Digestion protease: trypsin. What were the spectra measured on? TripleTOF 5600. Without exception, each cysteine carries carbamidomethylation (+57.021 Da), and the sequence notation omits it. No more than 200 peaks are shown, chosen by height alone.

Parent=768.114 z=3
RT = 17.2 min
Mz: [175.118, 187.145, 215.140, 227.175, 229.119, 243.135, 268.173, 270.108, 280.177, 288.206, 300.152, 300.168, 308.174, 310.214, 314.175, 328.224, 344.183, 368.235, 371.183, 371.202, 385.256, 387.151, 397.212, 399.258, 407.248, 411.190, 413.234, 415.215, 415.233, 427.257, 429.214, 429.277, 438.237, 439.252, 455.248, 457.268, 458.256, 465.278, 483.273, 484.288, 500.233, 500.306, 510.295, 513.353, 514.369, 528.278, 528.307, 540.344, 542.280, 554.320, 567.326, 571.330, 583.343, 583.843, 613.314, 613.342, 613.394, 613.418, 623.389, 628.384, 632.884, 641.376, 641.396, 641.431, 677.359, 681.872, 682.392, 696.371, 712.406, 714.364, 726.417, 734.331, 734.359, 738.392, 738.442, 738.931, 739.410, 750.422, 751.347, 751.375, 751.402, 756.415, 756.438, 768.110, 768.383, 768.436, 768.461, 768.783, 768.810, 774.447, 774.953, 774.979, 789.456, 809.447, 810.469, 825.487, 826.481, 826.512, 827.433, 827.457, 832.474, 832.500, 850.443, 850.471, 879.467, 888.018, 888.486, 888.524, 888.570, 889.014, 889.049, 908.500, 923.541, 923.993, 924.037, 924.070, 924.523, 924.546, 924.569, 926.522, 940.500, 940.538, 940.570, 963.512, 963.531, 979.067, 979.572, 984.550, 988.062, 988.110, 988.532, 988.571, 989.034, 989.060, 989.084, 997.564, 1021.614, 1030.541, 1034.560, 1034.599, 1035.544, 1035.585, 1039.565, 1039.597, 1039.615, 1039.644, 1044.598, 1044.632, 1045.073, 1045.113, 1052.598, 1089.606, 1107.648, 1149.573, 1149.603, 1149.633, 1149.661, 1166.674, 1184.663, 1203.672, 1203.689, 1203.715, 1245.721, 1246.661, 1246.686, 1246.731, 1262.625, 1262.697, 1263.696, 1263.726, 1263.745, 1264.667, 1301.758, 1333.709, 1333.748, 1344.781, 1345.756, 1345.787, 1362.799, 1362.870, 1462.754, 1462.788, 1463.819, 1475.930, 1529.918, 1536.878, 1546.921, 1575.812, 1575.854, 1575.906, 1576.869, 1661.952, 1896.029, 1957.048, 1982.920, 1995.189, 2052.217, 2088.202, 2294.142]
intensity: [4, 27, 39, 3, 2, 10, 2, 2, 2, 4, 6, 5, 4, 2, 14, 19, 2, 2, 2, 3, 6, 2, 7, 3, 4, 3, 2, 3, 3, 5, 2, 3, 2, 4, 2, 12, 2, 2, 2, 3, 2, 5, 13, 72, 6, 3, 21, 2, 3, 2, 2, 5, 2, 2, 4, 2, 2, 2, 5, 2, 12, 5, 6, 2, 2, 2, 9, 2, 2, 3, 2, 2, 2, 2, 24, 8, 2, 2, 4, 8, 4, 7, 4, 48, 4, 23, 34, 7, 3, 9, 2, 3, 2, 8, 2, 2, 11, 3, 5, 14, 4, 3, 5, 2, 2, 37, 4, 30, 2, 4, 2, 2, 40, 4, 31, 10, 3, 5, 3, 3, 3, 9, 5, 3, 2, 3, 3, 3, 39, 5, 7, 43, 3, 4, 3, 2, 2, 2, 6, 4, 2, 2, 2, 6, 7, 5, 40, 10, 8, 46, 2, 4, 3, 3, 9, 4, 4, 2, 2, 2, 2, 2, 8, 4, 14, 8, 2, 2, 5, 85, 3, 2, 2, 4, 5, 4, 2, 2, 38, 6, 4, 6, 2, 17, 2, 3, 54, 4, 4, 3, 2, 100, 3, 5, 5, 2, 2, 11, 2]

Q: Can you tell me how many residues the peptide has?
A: Residue count: 21.

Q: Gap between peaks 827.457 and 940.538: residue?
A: With a residue mass of 113.084, leucine or isoleucine (L/I) matches the gap of 113.081.

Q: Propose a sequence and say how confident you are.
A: {"TLLEALDAIVPPSRPTDKPLR": "99%"}

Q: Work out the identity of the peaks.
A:
- 1661.952: y(15)
- 1263.726: y(11)
- 513.353: y(4)
- 1546.921: y(14)
- 768.110: prec^3+
- 988.571: y(18)^2+ isotope
- 1044.598: y(19)^2+
- 923.541: y(17)^2+
- 988.062: y(18)^2+
- 215.140: b(2)
- 1362.799: y(12)
- 888.018: y(16)^2+
- 924.037: y(17)^2+ isotope
- 888.524: y(16)^2+ isotope
- 187.145: a(2)
- 738.442: y(13)^2+
- 528.307: b(5)
- 328.224: b(3)
- 314.175: internal LEA
- 1246.686: y(11)-17
- 827.457: b(8)
- 510.295: b(5)-18
- 457.268: b(4)
- 2088.202: y(19)
- 826.481: y(7)
- 243.135: internal LE
- 940.538: b(9)
- 1245.721: y(11)-18
- 1246.731: y(11)-18 isotope
- 738.931: b(14)^2+
- 809.447: b(8)-18
- 756.415: b(7)
- 1039.597: b(10)
- 385.256: y(3)
- 641.396: b(6)
- 623.389: b(6)-18
- 427.257: internal LLEA
- 924.546: y(17)^2+ 2nd isotope
- 439.252: b(4)-18
- 175.118: y(1)
- 288.206: y(2)
- 1149.633: y(10)-17
- 1344.781: y(12)-18
- 227.175: internal LL
- 429.277: a(4)
- 979.067: y(18)-18^2+
- 979.572: y(18)-18^2+ isotope
- 1035.585: y(19)-18^2+
- 1529.918: y(14)-17
- 583.843: y(10)^2+
- 1021.614: b(10)-18
- 1052.598: y(9)-17
- 1345.756: y(12)-17
- 229.119: internal LD
- 1345.787: y(12)-18 isotope
- 613.394: a(6)
- 712.406: y(6)-17
- 1166.674: y(10)
- 368.235: y(3)-17
- 310.214: b(3)-18
- 628.384: y(5)

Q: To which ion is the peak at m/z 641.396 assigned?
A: Identity of m/z 641.396: b(6) - the first 6 residues (TLLEAL), charge 1+.

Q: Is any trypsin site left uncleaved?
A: It has none.

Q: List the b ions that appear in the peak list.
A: b2, b3, b4, b5, b6, b7, b8, b9, b10 and b14.

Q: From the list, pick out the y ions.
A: y1, y2, y3, y4, y5, y7, y10, y11, y12, y13, y14, y15, y16, y17, y18 and y19.